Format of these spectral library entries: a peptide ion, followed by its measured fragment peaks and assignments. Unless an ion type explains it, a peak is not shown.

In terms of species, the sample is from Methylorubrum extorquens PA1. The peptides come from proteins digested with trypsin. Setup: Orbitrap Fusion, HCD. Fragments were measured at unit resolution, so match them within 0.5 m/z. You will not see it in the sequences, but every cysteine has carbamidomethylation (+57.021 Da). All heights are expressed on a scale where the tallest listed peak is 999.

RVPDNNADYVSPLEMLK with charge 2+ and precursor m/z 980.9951
    [129.22,470] (a1 or y1-H2O)
    [147.21,253] (y1)
    [260.24,727] (y2)
    [391.30,264] (y3)
    [468.31,843] (b4)
    [469.14,259] (b4 13C)
    [523.53,344] (b9 2+)
    [721.64,270] (b13 2+)
    [767.53,136] (b7)
    [817.55,302] (y7)
    [882.50,715] (b8)
    [883.47,465] (b8 13C)
    [972.97,999] (parent-NH3 2+)
    [1045.47,171] (b9)
    [1079.63,296] (y9)
    [1144.62,641] (b10)
    [1145.63,516] (b10 13C)
    [1213.68,338] (b11-H2O)
    [1231.53,535] (b11)
Probability: 99%

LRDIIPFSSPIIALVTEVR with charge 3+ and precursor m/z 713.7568
    [274.11,472] (y2)
    [428.39,200] (b7 2+)
    [504.37,349] (y4)
    [555.70,209] (y10 2+ or b10-NH3 2+)
    [563.77,340] (b10 2+)
    [603.38,999] (y5)
    [604.45,265] (y5 13C)
    [611.39,841] (b5)
    [612.45,410] (b5 13C)
    [620.71,247] (b11 2+)
    [716.43,506] (y6)
    [787.53,560] (y7)
    [900.70,837] (y8)
    [901.58,415] (y8 13C)
    [942.56,251] (b8)
    [1029.62,317] (b9)
    [1110.80,256] (y10)
    [1111.83,217] (y10 13C)
Probability: 99%

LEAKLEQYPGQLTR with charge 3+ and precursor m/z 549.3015
    [136.22,770] (imm Y)
    [175.19,148] (y1)
    [215.14,221] (a2)
    [243.12,266] (b2)
    [276.14,101] (y2)
    [336.38,708] (y6 2+)
    [389.22,117] (y3)
    [537.10,109] (b9 2+)
    [574.38,484] (y5)
    [575.37,204] (y5 13C)
    [671.44,839] (y6)
    [672.50,141] (y6 13C)
    [702.36,999] (y12 2+)
    [834.40,106] (y7)
Probability: 99%

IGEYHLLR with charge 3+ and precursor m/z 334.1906
    [110.24,305] (imm H)
    [136.15,813] (imm Y)
    [158.06,65] (y1-NH3)
    [171.22,48] (b2)
    [175.08,500] (y1)
    [223.18,112] (b4-H2O 2+)
    [269.78,999] (y4 2+)
    [288.13,453] (y2)
    [301.06,249] (b5 2+)
    [351.39,386] (y5 2+)
    [384.23,82] (y3-NH3)
    [401.27,879] (y3)
    [402.31,279] (y3 13C)
    [406.85,171] (y6-H2O 2+)
    [444.49,126] (y7 2+)
    [521.31,71] (y4-NH3)
    [538.35,687] (y4)
    [539.43,227] (y4 13C)
    [600.29,49] (b5)
    [701.52,349] (y5)
    [702.48,150] (y5 13C)
Probability: 99%

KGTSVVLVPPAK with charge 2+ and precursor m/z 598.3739
    [147.14,123] (y1)
    [186.13,170] (b2)
    [412.22,999] (y4)
    [413.22,171] (y4 13C)
    [511.21,125] (y5)
    [534.40,483] (y11 2+)
    [554.27,139] (b6-H2O)
    [589.69,413] (parent-H2O 2+)
    [624.37,250] (y6)
    [723.52,177] (y7)
    [766.40,123] (b8-H2O)
    [784.61,419] (b8)
    [785.68,187] (b8 13C)
    [822.56,95] (y8)
    [1067.64,294] (y11)
Probability: 99%

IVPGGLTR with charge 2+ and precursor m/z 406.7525
    [158.07,23] (y1-NH3)
    [175.11,159] (y1)
    [185.18,572] (a2)
    [213.09,155] (b2)
    [259.12,36] (y2-NH3)
    [276.21,30] (y2)
    [300.68,999] (y6 2+)
    [350.19,374] (y7 2+)
    [446.24,186] (y4)
    [447.10,26] (y4 13C)
    [503.30,787] (y5)
    [504.23,128] (y5 13C)
    [583.33,47] (y6-NH3)
    [600.41,762] (y6)
    [601.31,185] (y6 13C)
    [699.37,81] (y7)
    [700.36,27] (y7 13C)
Probability: 99%